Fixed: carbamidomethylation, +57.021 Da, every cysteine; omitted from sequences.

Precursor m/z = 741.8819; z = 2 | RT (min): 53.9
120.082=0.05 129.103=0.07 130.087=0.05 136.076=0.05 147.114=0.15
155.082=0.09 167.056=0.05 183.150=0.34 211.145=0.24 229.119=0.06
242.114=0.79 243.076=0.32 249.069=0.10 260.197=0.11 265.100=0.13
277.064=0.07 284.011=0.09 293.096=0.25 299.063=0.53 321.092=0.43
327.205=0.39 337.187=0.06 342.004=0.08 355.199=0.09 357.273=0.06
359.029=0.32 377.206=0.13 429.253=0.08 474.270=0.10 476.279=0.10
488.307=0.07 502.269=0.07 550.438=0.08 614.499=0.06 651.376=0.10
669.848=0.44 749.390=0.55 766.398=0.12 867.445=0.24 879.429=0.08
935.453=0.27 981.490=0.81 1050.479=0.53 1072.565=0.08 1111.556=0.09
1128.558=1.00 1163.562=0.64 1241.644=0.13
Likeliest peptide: SGPLFNTDYDILK
Estimated confidence: 99%
Formula: C68H103N15O22
Monoisotopic mass: 1481.7402 Da
Bonds covered: 10 of 12
Taxon: Homo sapiens
Measured neutral mass: 1481.749 Da
Stretches of unproven order: S1-G2, D10-I11
Peak identities: Imm-F 120.082, y1-H2O+ 129.103, y1-NH3+ 130.087, Imm-Y 136.076, y1+ 147.114, GP internal 155.082, PL-CO internal 183.150, PL internal 211.145, DI internal 229.119, b3+ 242.114, y2+ 260.197, a4+ 327.205, b4-H2O+ 337.187, b4+ 355.199, a5+ 474.270, y4+ 488.307, b5+ 502.269, y5+ 651.376, y11++ 669.848, y6+ 766.398, y7+ 867.445, y8+ 981.490, y9+ 1128.558, y10+ 1241.644

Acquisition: The sample was sourced from Homo sapiens. Fragment ions were generated by HCD.